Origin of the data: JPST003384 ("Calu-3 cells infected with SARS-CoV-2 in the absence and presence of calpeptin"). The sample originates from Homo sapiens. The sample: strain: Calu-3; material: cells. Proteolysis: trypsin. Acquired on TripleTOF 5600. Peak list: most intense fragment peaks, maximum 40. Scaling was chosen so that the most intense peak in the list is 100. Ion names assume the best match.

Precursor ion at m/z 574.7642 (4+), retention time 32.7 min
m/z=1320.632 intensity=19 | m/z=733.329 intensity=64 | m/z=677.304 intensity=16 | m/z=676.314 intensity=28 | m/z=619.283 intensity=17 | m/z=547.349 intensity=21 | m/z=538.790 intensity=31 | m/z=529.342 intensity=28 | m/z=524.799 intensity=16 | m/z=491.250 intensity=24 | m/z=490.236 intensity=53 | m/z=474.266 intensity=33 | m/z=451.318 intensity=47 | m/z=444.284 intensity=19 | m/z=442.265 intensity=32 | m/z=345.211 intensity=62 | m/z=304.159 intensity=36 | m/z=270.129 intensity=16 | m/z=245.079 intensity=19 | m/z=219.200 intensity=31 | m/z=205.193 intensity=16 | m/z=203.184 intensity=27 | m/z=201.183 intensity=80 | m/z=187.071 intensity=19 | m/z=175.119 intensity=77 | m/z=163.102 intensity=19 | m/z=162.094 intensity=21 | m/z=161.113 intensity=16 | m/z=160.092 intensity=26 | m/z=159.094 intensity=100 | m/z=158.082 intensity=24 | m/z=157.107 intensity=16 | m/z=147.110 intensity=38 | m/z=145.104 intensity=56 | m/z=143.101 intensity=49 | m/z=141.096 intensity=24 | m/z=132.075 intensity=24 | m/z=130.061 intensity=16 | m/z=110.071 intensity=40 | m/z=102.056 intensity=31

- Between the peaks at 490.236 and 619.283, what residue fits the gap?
  That is a gap of 129.047, so it matches glutamate (E) (residue mass 129.043).

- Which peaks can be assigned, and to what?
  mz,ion
175.119,y1 +R
304.159,y2 +E
490.236,y3 +W
619.283,y4 +E
676.314,y5 +G
733.329,y6 +G
345.211,b3^2+ +[iTRAQ8plex]-RLD
474.266,b5^2+ +EE
538.790,b6^2+ +E
1320.632,b8 +ED
157.107,y1-H2O
102.056,imm. E
159.094,imm. W

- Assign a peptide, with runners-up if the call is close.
  [iTRAQ8plex]-RLDEEEEDNEGGEWER (firm)

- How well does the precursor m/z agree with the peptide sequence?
  Calculation gives m/z 574.7621, hence an error of +3.6 ppm.